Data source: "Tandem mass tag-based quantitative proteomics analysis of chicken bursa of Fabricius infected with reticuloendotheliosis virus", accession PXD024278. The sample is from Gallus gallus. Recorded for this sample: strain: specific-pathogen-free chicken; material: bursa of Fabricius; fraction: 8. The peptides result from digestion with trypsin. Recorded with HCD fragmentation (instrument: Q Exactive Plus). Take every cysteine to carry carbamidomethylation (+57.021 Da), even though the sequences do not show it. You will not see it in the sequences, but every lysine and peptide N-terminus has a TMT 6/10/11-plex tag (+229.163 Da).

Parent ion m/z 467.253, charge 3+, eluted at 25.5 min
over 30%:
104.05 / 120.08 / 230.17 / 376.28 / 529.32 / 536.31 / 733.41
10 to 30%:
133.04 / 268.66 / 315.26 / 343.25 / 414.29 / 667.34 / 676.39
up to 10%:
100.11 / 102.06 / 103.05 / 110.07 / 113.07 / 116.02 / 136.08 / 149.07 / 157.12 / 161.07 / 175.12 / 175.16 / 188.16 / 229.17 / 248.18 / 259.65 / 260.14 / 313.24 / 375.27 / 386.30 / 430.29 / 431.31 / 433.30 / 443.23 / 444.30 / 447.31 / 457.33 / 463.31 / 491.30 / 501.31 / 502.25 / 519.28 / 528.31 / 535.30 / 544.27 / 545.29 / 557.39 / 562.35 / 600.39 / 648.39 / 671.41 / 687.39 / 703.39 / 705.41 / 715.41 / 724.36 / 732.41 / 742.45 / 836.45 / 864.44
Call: IADFGMCK (prob. 90%) or LADFGMCK (prob. 10%)
Mass alone cannot separate the I and L versions.
Modifications: only the fixed ones | Molecular formula: C56[13C]8H104N12[15N]2O16S2 | Matched intensity: 83%
Explained peaks, assuming the first: 529.32 = b3 | 536.31 = y2 | 120.08 = imm F | 733.41 = b5 | 376.28 = y1 | 104.05 = imm M | 230.17 = intact tag | 676.39 = b4 | 133.04 = imm C(cam) | 343.25 = b1 | 268.66 = y2 2+ | 414.29 = b2 | 667.34 = y3 | 315.26 = a1 | 260.14 = y2-NH3 2+ | 705.41 = a5 | 724.36 = y4 | 836.45 = a6 | 648.39 = a4 | 864.44 = b6 | 519.28 = y2-NH3 | 386.30 = a2